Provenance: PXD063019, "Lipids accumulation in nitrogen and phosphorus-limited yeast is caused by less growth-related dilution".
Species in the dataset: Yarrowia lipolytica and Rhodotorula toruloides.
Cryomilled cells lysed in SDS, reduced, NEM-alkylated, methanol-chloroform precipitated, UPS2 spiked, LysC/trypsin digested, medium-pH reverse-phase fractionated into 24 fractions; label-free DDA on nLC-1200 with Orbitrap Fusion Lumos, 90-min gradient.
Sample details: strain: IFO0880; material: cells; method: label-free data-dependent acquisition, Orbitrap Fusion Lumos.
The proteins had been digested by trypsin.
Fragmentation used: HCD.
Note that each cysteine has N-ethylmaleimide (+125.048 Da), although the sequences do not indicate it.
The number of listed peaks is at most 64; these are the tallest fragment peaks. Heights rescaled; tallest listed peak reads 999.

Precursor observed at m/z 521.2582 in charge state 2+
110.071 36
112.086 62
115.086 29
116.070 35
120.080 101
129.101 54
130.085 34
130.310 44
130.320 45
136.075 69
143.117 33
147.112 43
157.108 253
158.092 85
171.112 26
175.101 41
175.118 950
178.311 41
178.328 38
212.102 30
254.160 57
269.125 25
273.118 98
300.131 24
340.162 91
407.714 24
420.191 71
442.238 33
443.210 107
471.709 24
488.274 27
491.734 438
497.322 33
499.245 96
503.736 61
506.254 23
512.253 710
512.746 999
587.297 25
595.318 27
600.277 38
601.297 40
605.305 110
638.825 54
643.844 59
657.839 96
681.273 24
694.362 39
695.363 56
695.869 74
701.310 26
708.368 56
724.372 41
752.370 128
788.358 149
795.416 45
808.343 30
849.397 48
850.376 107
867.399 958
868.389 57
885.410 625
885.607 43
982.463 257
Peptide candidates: {"RPSTYFDR": "very high"}
Calculated monoisotopic mass: 1040.5039 Da; Precursor error: -2.0 ppm; Share of listed intensity explained: 72%; Backbone bonds with an ion: 6 of 7; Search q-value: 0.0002; Neutral mass: 1040.502 Da
Assignments: 175.118 = y1 | 600.277 = y4 | 788.358 = y6 | 885.410 = y7 | 443.210 = y7^2 | 254.160 = b2 | 442.238 = b4 | 605.305 = b5 | 752.370 = b6 | 867.399 = b7 | 157.108 = y1-18 | 158.092 = y1-17 | 273.118 = y2-17 | 420.191 = y3-17 | 868.389 = y7-17 | 587.297 = b5-18 | 849.397 = b7-18 | 850.376 = b7-17 | 724.372 = a6 | 512.253 = parent-18^2 | 512.746 = parent-17^2 | 112.086 = imm R-17 | 120.080 = imm F | 136.075 = imm Y